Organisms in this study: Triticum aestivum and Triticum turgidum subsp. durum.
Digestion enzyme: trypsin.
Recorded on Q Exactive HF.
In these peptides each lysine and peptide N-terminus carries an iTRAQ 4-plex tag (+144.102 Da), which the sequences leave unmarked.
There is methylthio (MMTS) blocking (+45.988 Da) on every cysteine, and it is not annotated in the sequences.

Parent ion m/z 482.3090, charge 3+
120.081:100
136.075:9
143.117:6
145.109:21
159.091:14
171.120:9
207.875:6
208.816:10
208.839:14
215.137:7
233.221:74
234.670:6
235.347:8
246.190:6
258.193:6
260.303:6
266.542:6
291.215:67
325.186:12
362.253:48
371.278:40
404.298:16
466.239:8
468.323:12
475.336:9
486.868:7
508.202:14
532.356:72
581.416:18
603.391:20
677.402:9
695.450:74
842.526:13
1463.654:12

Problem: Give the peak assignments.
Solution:
* 291.215 = y1 +K
* 362.253 = y2 +A
* 475.336 = y3 +L
* 532.356 = y4 +G
* 603.391 = y5 +A
* 258.193 = b1 +L
* 371.278 = b2 +L
* 468.323 = b3 +P
* 581.416 = b4 +I
* 695.450 = b5 +N
* 842.526 = b6 +F
* 325.186 = PIN internal
* 120.081 = immonium F
* 145.109 = tag ion

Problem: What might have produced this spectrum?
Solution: LLPINFAGLAK
Estimated confidence: 99%

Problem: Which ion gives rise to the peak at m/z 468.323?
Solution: It is b3 at m/z 468.323: the first 3 residues (LLP), charge 1+.

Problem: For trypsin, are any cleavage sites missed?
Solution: No.